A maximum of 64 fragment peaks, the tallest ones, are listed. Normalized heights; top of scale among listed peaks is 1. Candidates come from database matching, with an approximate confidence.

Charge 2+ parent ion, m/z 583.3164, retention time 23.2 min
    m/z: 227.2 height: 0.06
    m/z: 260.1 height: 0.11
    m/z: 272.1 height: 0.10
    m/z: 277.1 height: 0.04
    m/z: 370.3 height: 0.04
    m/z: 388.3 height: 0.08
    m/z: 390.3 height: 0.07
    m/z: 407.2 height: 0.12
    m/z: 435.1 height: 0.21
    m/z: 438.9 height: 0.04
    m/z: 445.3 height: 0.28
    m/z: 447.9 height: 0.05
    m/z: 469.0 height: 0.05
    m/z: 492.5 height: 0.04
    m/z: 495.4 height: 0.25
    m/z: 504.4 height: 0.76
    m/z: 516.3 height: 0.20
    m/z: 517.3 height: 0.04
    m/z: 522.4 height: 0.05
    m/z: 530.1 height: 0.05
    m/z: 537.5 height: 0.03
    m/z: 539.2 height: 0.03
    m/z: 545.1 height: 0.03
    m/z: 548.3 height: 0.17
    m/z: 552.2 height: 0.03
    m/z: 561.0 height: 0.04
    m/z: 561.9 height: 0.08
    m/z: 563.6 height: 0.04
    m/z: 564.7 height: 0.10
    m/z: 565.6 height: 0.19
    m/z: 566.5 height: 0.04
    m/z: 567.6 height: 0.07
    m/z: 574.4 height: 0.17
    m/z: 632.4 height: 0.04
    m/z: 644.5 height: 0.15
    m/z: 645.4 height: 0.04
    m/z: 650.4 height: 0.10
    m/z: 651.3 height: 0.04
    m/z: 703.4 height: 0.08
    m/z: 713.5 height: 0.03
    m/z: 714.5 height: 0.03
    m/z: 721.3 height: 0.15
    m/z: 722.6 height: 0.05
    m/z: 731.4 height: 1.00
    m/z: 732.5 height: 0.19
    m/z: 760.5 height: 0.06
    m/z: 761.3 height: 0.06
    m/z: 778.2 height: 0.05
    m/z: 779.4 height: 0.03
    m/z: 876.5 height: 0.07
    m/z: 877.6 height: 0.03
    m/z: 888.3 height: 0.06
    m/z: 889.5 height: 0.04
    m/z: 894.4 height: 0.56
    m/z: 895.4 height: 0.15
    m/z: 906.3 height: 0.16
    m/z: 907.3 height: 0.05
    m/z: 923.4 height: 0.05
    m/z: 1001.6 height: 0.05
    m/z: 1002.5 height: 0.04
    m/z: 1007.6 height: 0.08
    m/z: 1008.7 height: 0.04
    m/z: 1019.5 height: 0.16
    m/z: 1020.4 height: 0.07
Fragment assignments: 260.1 y2+ +LK, 388.3 y3+ +Q, 445.3 y4+ +G, 516.3 y5+ +A, 644.5 y6+ +Q, 731.4 y7+ +S, 894.4 y8+ +Y, 1007.6 y9+ +L, 504.4 y9++, 272.1 b3+ +SAL, 435.1 b4+ +Y, 522.4 b5+ +S, 650.4 b6+ +Q, 721.3 b7+ +A, 906.3 b9+ +GQ, 1019.5 b10+ +L, 370.3 y3-H2O+, 876.5 y8-H2O+, 495.4 y9-H2O++, 703.4 b7-H2O+, 1001.6 b10-H2O+, 407.2 a4+, 574.4 p-H2O++, 517.3 y5+ 13C, 645.4 y6+ 13C, 651.3 b6+ 13C, 732.5 y7+ 13C, 877.6 y8-H2O+ 13C, 895.4 y8+ 13C, 907.3 b9+ 13C, 1008.7 y9+ 13C, 1020.4 b10+ 13C
Peptide matches:
1. SALYSQAGQLK [firm]
Chemical formula: C51H84N14O17
Explained intensity: 76%
Backbone bonds with an ion: 9 of 10
From protein: TPR-repeat-containing chaperone protein DNAJ, putative (Tb07.28B13.340, Q57WH8)
Position in protein: 118-128
Taxon: Trypanosoma brucei
Residues whose order the peaks leave open: S1-A2

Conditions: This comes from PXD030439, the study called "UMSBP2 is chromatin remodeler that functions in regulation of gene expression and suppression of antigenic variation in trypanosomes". Species of origin: Trypanosoma brucei. The sample: material: cell lysate; treatment: affinity pull-down with TbUMSBP2 bait; extract: high-salt eluate, SDS-PAGE gel band, tryptic digest. Digest: trypsin. The peptide ions were fragmented by CID; the mass spectrometer was LTQ Orbitrap. Fragment masses are of low resolution, good to about 0.5 m/z.